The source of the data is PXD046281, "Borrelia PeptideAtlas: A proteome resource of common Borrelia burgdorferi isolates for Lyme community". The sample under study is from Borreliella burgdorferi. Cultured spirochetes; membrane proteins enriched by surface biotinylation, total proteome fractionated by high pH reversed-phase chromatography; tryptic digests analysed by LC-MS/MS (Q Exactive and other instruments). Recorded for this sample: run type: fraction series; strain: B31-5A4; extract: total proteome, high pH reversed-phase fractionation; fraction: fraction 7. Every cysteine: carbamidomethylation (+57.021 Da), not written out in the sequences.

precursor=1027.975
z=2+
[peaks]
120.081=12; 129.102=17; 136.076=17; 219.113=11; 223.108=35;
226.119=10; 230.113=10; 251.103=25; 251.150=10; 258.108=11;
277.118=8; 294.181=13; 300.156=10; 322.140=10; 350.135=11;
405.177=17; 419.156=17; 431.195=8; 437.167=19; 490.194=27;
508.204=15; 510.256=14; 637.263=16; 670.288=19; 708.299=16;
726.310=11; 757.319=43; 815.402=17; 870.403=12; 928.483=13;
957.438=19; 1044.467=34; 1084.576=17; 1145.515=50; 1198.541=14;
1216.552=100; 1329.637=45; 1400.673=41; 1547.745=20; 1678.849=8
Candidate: SYADAFAIATSSLSCSEFK (almost certain, 99%)
Elemental formula: C90H135N21O32S; Theoretical neutral mass: 2053.9303 Da; Explained intensity: 88%; Residues the ladder does not order: S1-Y2, S16-E17, F18-K19
Matched peaks:
294.181 → y2 +FK
510.256 → y4 +SE
670.288 → y5 +C
757.319 → y6 +S
870.403 → y7 +L
957.438 → y8 +S
1044.467 → y9 +S
1145.515 → y10 +T
1216.552 → y11 +A
1329.637 → y12 +I
1400.673 → y13 +A
1547.745 → y14 +F
251.103 → b2 +SY
322.140 → b3 +A
437.167 → b4 +D
508.204 → b5 +A
726.310 → b7 +FA
129.102 → y1-H2O
1198.541 → y11-H2O
419.156 → b4-H2O
490.194 → b5-H2O
637.263 → b6-H2O
708.299 → b7-H2O
223.108 → a2
219.113 → internal-AF
258.108 → internal-ADA
277.118 → internal-EF
350.135 → internal-YAD
405.177 → internal-ADAF
120.081 → F immonium
136.076 → Y immonium